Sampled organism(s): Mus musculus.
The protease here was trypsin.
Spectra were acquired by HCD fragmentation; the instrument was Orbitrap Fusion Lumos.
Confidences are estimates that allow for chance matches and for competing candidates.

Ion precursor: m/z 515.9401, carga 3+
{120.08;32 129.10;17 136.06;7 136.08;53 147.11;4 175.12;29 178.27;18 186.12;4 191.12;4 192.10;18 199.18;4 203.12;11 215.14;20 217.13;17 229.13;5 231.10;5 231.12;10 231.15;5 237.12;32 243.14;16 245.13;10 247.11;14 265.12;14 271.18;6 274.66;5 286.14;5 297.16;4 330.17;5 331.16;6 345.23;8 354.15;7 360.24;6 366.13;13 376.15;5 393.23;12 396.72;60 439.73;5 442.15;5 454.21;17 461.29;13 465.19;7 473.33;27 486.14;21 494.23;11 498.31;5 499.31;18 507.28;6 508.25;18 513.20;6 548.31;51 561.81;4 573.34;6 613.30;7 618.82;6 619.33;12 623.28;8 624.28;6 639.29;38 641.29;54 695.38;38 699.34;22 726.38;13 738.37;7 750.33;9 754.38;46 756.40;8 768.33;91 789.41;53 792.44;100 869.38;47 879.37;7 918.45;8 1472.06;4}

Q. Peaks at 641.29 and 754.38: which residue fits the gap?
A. Here the gap is 113.09, a match for leucine or isoleucine (L/I) with its residue mass of 113.08.

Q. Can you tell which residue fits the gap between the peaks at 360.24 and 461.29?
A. The match is threonine (T): gap 101.05, residue mass 101.05.

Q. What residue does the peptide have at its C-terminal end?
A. Arginine, i.e. R.

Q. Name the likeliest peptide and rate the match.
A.
#1 KSDYFIPFSTGKR - almost certain, 99%

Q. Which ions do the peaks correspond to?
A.
imm F: 120.08
imm Y: 136.08
y1: 175.12
int(PF-CO): 217.13
y4++: 231.15
int(PF): 245.13
y5++: 274.66
b3: 331.16
y3: 360.24
int(SDY): 366.13
y7++: 396.72
y4: 461.29
b4: 494.23
int(SDYF): 513.20
y5: 548.31
b11-H2O++: 613.30
b5-H2O: 623.28
b5-NH3: 624.28
b5: 641.29
y6: 695.38
a6: 726.38
b6: 754.38
y7: 792.44
Another precursor seems to contribute: YTEMDFAR (2+), giving b2 265.12, y3 393.23, y4 508.25, y5 639.29, y6 768.33, y7 869.38